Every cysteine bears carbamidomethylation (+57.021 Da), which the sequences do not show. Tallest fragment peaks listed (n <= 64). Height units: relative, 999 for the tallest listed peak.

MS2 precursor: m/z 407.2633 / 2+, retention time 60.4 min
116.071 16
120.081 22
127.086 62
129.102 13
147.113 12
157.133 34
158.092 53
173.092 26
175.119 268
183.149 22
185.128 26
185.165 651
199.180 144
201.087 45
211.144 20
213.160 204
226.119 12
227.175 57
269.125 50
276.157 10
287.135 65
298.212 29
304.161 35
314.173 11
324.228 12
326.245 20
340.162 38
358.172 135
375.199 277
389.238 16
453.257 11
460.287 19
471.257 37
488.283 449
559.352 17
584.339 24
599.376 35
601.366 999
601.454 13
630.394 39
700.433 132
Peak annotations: {"y1": 175.119, "y2": 304.161, "y3": 375.199, "y4": 488.283, "y5": 601.366, "y6": 700.433, "b2": 213.160, "b3": 326.245, "y1-NH3": 158.092, "y2-NH3": 287.135, "y3-NH3": 358.172, "y4-NH3": 471.257, "y5-NH3": 584.339, "a2": 185.165, "IA-CO internal": 157.133, "AE-CO internal": 173.092, "IA internal": 185.128, "II-CO internal": 199.180, "AE internal": 201.087, "II internal": 227.175, "IIA internal": 298.212, "IAE internal": 314.173}
Interpretation: LVIIAER
Confidence in the match: confident, 98%
Mods: none
Chemical formula: C37H68N10O10
Error: +0.1 ppm
Backbone bonds with an ion: 6 of 6
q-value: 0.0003

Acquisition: Organism of origin: Mycobacterium tuberculosis H37Rv. The enzyme used for digestion was trypsin. Spectra from Orbitrap Eclipse.